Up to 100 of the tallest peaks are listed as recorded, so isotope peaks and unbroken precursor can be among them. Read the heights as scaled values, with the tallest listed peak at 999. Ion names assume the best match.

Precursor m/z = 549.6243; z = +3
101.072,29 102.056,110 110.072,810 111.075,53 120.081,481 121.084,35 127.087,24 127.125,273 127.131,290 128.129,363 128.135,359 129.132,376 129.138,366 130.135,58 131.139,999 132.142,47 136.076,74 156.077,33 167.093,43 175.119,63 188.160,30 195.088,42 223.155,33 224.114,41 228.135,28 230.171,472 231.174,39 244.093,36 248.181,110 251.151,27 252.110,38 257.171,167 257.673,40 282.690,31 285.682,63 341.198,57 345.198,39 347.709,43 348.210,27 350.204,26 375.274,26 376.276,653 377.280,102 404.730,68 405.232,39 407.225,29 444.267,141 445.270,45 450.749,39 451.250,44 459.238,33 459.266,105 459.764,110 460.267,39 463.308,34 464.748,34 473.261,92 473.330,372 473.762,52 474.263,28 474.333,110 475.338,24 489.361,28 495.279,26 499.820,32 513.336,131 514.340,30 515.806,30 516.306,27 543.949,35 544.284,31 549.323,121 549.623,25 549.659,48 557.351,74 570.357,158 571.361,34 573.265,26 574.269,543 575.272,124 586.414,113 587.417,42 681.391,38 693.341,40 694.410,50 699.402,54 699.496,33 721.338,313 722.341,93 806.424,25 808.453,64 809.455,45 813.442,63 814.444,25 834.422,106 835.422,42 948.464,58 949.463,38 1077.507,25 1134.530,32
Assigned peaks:
  376.276 y1 +K(tmt)
  513.336 y2 +H
  257.171 y2++
  570.357 y3 +G
  285.682 y3++
  699.402 y4 +E
  350.204 y4++
  813.442 y5 +N
  407.225 y5++
  345.198 b1 +(tmt)-D
  459.238 b2 +N
  574.269 b3 +D
  721.338 b4 +F
  834.422 b5 +L
  948.464 b6 +N
  1077.507 b7 +E
  1134.530 b8 +G
  681.391 y4-H2O
  341.198 y4-H2O++
  693.341 a4
  806.424 a5
  543.949 prec-NH3+++
  549.623 prec+++
  167.093 internal GH-CO
  195.088 internal GH
  228.135 internal LN
  244.093 internal NE
  102.056 imm(E)
  110.072 imm(H)
  120.081 imm(F)
  230.171 whole tag
  127.125 tag reporter
  127.131 tag reporter
  128.129 tag reporter
  128.135 tag reporter
  129.132 tag reporter
  129.138 tag reporter
  130.135 tag reporter
  131.139 tag reporter
  111.075 imm(H) isotope
  121.084 imm(F) isotope
  132.142 tag reporter isotope
  231.174 whole tag isotope
  257.673 y2++ isotope
  377.280 y1 isotope
  514.340 y2 isotope
  544.284 prec-NH3+++ isotope
  571.361 y3 isotope
  575.272 b3 isotope
  722.341 b4 isotope
  814.444 y5 isotope
  835.422 b5 isotope
  949.463 b6 isotope
Match: (tmt)-DNDFLNEGHK(tmt), probability 0.99
Modified residues: a TMT 6/10/11-plex tag on the N-terminus and a TMT 6/10/11-plex tag on K10
Mass error: +2.7 ppm
Backbone bonds with an ion: 9 of 9
Observed mass: 1645.851 Da
Stretches of unproven order: none

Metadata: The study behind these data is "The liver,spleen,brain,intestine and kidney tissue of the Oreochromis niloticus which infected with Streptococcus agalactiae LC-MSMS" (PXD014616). Derived from Oreochromis niloticus niloticus. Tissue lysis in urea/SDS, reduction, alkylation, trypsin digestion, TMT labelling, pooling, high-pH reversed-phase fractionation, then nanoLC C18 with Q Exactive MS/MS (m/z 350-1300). The sample: fraction: 5. The digesting enzyme was trypsin. Note that the data were acquired on Q Exactive with HCD fragmentation.